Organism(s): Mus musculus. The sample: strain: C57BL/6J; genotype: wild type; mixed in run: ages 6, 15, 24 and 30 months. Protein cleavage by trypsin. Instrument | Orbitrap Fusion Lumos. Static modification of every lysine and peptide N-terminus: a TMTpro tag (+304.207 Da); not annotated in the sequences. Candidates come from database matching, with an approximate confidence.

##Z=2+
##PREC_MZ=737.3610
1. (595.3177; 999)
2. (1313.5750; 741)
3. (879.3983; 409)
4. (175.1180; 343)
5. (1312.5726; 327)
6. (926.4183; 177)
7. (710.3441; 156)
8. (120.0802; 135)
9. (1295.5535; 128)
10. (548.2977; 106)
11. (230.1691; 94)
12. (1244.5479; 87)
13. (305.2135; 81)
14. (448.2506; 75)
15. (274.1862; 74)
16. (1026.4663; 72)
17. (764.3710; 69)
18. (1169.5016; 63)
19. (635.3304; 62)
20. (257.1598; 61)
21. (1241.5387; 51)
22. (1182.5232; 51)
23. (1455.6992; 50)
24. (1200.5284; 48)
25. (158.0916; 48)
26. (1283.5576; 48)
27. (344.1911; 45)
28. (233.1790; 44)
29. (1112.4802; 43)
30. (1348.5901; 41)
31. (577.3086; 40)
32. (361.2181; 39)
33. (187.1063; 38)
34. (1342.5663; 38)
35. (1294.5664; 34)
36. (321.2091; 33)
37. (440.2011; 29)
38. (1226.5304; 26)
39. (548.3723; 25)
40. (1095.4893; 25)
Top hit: GGESEDFSSVR
Confidence in the match: 0.99
Modified residues: only the fixed ones
Theoretical neutral mass: 1472.7068 Da
Backbone bonds with an ion: 9 of 10
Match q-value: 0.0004
Protein's organism: Mus musculus
Measured neutral mass: 1472.707 Da
Order not fixed by the main ion series: G2-E3
Peak assignments:
- immonium F, 120.0802
- y1-NH3, 158.0916
- y1, 175.1180
- SV internal, 187.1063
- y2-NH3, 257.1598
- y2, 274.1862
- whole tag, 305.2135
- y3-NH3, 344.1911
- y3, 361.2181
- y4, 448.2506
- b3, 548.2977
- y5-H2O, 577.3086
- y5, 595.3177
- b4, 635.3304
- y6, 710.3441
- b5, 764.3710
- b6, 879.3983
- y8, 926.4183
- b7, 1026.4663
- b8-H2O, 1095.4893
- y10, 1112.4802
- b9-H2O, 1182.5232
- b9, 1200.5284